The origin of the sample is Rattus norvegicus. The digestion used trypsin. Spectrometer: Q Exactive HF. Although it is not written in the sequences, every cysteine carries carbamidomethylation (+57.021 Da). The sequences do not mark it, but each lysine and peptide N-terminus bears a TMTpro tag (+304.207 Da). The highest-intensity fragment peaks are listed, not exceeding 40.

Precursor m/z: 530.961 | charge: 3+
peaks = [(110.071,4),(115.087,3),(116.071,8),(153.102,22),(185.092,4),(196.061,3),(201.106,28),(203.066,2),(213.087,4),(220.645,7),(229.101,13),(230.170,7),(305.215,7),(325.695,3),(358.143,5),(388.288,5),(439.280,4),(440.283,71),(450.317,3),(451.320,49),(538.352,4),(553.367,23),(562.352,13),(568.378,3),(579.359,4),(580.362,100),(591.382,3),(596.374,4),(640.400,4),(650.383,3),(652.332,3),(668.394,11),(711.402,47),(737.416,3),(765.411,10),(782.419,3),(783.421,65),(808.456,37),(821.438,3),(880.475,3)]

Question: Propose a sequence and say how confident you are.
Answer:
- YLSDPMEK (99%)

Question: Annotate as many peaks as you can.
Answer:
int. DP-CO	185.092
int. PM-CO	201.106
int. SD	203.066
int. DP	213.087
int. PM	229.101
intact tag	305.215
int. PME	358.143
a1	440.283
y1	451.320
a2	553.367
y2-H2O	562.352
y2	580.362
a3	640.400
b3-H2O	650.383
b3	668.394
y3	711.402
b4-H2O	765.411
b4	783.421
y4	808.456
b5	880.475

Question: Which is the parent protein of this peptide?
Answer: Synaptoporin (Synpr, P22831), residues 210 to 217.